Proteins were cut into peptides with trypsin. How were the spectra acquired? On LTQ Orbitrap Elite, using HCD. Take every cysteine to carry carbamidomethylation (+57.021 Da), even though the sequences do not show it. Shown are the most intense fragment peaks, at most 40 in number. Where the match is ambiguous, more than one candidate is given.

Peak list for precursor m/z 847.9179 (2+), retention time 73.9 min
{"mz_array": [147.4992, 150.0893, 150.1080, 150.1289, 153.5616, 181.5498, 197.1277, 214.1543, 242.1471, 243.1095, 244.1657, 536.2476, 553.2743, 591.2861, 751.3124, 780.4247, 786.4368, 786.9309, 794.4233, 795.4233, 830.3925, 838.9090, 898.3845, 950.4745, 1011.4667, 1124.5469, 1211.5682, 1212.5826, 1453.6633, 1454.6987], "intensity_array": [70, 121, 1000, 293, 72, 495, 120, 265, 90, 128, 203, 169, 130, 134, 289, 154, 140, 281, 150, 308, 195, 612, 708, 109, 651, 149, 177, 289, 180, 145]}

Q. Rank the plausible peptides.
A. QINQSIIFCNSSQR
Est. probability: 0.99
Next best: none close

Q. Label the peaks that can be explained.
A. y_5 = 591.2861, y_6 = 751.3124, y_7 = 898.3845, y_8 = 1011.4667, y_9 = 1124.5469, y_10 = 1211.5682, y_12 = 1453.6633, b_2 = 242.1471, b_5-H2O = 553.2743, b_7-NH3 = 780.4247, a_2 = 214.1543, precursor-H2O++ = 838.9090, int NQ = 243.1095

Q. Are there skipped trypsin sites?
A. None.